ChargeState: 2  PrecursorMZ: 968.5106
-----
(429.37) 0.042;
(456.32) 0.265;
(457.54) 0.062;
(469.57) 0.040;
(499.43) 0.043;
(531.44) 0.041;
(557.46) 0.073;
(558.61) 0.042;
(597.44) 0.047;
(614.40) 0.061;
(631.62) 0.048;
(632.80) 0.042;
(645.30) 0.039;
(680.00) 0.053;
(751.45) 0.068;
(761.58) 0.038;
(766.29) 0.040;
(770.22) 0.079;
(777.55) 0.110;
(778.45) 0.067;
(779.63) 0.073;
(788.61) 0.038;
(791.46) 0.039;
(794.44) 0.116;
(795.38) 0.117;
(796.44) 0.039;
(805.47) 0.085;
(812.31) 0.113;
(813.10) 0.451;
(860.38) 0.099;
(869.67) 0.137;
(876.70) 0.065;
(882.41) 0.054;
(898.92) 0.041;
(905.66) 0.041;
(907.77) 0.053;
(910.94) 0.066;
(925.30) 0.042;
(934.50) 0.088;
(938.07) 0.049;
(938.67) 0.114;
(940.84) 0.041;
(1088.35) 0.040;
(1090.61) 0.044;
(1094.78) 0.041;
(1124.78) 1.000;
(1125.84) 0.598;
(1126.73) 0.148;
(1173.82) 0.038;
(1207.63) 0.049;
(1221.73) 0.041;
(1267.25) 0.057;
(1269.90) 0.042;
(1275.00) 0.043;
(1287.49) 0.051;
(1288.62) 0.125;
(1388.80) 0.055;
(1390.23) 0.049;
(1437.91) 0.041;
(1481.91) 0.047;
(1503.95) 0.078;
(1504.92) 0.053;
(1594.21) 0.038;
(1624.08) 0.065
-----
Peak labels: 456.32 = y4, 557.46 = y5, 1124.78 = y10, 1388.80 = y12, 1503.95 = y13, 812.31 = b7, 1269.90 = y11-H2O, 531.44 = b5-NH3, 794.44 = b7-H2O, 795.38 = b7-NH3, 796.44 = b7-NH3 iso1, 1125.84 = y10 iso1, 1504.92 = y13 iso1
Ranked matches: {"(+43.01)-GGFKDTYPEDLLTPVLK": "25%", "GGFK(+43.01)DTYPEDLLTPVLK": "15%", "another sequence or form": "60%"}
Measured neutral mass: 1935.007 Da

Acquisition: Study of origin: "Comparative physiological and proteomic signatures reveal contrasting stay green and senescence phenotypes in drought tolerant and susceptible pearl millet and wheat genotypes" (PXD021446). The study covers Triticum aestivum and [Pennisetum] glaucum subsp. monodii. Sample conditions: extract: total protein, SDS-PAGE pre-fractionated, in-gel tryptic digest. The protein sample was treated with trypsin for digestion. Instrument used: LTQ Orbitrap Elite. Fragmentation used: CID. Fragment tolerance: 0.5 m/z.